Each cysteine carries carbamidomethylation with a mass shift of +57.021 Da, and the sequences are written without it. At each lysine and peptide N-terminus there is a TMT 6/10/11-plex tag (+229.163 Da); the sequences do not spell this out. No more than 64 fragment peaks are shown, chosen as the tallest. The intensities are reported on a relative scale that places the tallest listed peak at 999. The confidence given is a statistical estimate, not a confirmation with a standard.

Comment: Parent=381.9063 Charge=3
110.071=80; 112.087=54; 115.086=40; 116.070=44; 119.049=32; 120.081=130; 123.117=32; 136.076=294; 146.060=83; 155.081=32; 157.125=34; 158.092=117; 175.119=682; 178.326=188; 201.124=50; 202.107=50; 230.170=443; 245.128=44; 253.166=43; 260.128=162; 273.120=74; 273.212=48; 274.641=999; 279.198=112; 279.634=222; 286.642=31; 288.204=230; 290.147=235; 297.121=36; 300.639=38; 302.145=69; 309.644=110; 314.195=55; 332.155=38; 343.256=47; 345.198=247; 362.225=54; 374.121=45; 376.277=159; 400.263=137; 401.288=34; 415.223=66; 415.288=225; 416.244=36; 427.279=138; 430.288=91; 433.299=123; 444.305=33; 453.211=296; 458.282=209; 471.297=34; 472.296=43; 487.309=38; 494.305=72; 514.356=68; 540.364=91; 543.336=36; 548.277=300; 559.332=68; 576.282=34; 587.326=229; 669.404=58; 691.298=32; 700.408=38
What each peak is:
mz,ion
112.087,imm(R-17)
158.092,y1-17
175.119,y1
230.170,intact tag
279.198,y4^2
314.195,y2-17
345.198,b1
400.263,y6^2
427.279,y3-17
430.288,a2
444.305,y3
458.282,b2
540.364,y4-17
559.332,a3
587.326,b3
669.404,y5-17
700.408,b4
Possible identities:
  DIEILRR, 0.98
Error: -0.3 ppm
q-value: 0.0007
Species: Homo sapiens
Order taken from the database: L5-R6

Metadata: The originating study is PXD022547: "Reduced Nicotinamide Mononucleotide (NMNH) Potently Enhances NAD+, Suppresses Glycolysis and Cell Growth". The sample material stems from Homo sapiens. Experimental condition: material: cultured cells. The digest was prepared with trypsin. Acquisition details: instrument Orbitrap Fusion Lumos, fragmentation HCD.